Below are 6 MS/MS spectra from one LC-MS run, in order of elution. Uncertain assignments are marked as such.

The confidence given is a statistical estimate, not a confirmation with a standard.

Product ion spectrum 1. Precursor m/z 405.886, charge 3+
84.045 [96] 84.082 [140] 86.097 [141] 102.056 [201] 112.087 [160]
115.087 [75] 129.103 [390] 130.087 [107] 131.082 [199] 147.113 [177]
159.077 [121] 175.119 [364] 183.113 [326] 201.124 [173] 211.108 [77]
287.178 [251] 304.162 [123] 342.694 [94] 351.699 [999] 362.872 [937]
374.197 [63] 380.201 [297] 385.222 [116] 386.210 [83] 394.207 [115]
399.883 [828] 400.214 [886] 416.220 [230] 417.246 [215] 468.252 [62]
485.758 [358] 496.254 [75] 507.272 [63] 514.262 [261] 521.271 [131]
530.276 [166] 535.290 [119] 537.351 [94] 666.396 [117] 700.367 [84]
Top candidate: EVREERLER - 0.99
Identified fragments:
- y1, 175.119
- y2, 304.162
- y3, 417.246
- y4^2+, 287.178
- y5^2+, 351.699
- y6^2+, 416.220
- y8^3+, 362.872
- b3, 385.222
- b4, 514.262
- b8^2+, 521.271
- y5-18^2+, 342.694
- y7-17^2+, 485.758
- y8-17^2+, 535.290
- b2-18, 211.108
- b4-18, 496.254
- a1, 102.056
- a2, 201.124
- parent-18^3+, 399.883
- imm E-18, 84.045
- imm L/I, 86.097
- imm R-17, 112.087
- parent-18^3+ M+1, 400.214

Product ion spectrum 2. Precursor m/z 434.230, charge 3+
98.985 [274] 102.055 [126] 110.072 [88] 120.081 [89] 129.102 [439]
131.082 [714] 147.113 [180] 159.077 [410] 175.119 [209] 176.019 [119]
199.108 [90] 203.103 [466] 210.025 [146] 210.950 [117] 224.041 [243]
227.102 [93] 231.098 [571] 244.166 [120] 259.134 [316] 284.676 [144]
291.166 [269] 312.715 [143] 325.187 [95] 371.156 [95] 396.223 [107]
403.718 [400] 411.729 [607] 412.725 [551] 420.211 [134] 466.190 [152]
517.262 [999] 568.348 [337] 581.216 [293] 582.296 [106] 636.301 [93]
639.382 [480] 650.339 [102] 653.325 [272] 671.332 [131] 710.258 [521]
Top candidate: EEVKNALPEGSK - 0.90
Identified fragments:
- y1, 147.113
- y3, 291.166
- y4, 420.211
- y5, 517.262
- y5^2+, 259.134
- b6, 671.332
- y1-18, 129.102
- b6-18, 653.325
- a1, 102.055
- a2, 231.098
- int PEGS, 371.156
- int NALP, 396.223

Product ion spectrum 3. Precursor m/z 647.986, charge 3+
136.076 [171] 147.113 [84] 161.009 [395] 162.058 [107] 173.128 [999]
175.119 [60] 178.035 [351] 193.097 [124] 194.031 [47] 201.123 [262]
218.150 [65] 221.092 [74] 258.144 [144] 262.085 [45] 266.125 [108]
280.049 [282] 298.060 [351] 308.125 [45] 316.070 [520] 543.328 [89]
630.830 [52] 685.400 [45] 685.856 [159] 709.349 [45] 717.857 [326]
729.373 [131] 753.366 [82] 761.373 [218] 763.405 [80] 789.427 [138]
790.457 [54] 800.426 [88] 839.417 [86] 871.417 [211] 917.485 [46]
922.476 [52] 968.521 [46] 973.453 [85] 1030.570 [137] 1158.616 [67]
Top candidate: SLGYSPTNQQLKEM(ox)MAK - 0.45 / SLGYSPTNQQLKEMM(ox)AK - 0.45
Too few site-determining ions to place the modification firmly.
Identified fragments under the best match:
- y1, 147.113
- y2, 218.150
- y6, 753.366
- y12^2+, 717.857
- y13^2+, 761.373
- y15^2+, 871.417
- b2, 201.123
- b3, 258.144
- y12-64^2+, 685.856
- y12-17^2+, 709.349
- y13-64^2+, 729.373
- y15-64^2+, 839.417
- a2, 173.128
- int GY-28, 193.097
- int GY, 221.092
- int GYS, 308.125
- imm Y, 136.076

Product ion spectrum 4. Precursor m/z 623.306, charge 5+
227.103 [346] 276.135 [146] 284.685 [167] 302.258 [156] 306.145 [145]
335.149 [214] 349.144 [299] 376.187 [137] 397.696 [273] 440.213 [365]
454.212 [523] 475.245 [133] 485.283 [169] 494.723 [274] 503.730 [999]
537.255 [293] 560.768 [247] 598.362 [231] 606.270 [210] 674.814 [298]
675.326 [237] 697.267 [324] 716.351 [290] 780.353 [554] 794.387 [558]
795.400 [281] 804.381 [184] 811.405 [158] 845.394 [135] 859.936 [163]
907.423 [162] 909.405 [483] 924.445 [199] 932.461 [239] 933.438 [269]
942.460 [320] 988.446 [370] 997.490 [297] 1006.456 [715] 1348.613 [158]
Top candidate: NREHC(cam)PIVNLDKLWSMLPEGTM(ox)EQAK - 0.90
Identified fragments:
- y4, 475.245
- y7, 780.353
- y8, 909.405
- y9, 1006.456
- y9^2+, 503.730
- b4, 537.255
- b5^2+, 349.144
- b7, 907.423
- b7^2+, 454.212
- b9^2+, 560.768
- b11^2+, 674.814
- b13^2+, 795.400
- b16^2+, 997.490
- y7-64, 716.351
- y8-64, 845.394
- y9-18, 988.446
- y9-18^2+, 494.723
- int PE, 227.103

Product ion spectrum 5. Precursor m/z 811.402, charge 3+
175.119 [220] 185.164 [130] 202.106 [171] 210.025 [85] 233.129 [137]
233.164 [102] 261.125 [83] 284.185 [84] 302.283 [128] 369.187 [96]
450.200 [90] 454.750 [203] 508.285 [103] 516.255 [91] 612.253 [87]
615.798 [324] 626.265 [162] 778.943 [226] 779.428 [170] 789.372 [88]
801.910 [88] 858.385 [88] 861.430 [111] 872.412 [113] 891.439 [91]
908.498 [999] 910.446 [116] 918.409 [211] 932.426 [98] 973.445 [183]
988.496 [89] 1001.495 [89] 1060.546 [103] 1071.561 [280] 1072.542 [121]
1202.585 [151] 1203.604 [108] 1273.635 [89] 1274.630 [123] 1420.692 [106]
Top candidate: GVGM(ox)GKDHTLFAMYPGFVVFSR - 0.90
Identified fragments:
- y1, 175.119
- y4, 508.285
- y8, 908.498
- y8^2+, 454.750
- y9, 1071.561
- y10, 1202.585
- y11, 1273.635
- y12, 1420.692
- b9^2+, 450.200
- b12^2+, 615.798
- y11 M+1, 1274.630

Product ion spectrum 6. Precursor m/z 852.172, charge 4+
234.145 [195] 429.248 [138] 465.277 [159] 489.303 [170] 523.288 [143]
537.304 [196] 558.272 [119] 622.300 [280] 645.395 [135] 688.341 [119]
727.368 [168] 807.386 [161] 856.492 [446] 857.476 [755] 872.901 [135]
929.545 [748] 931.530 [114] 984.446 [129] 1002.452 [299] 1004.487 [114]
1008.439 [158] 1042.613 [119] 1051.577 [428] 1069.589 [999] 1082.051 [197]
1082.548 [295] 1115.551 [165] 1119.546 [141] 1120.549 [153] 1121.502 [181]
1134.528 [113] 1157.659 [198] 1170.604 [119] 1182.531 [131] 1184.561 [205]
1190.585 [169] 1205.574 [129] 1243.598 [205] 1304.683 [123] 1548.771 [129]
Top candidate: KMDNAKPC(cam)GGAIPLC(cam)MIDEFDLPTSIIDRK - 0.90
Identified fragments:
- y8, 929.545
- y8^2+, 465.277
- y9, 1042.613
- y10, 1157.659
- y13, 1548.771
- y18^2+, 1082.051
- b6, 688.341
- b9, 1002.452
- b12, 1243.598
- b12^2+, 622.300
- b14^2+, 727.368
- b15^2+, 807.386
- b16^2+, 872.901
- b21^2+, 1182.531
- b9-18, 984.446
- y18^2+ M+1, 1082.548

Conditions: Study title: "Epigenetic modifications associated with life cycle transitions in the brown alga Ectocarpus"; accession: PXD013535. The sample was sourced from Ectocarpus siliculosus. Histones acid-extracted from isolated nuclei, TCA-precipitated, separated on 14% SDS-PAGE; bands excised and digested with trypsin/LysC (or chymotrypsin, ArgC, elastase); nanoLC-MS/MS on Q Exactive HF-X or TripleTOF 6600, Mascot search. Sample conditions: strain: Ec32; material: histones from isolated nuclei; extract: acid-extracted histones, SDS-PAGE gel band, protease digest. Proteolysis: trypsin. How were the spectra acquired? On Q Exactive HF-X, using HCD.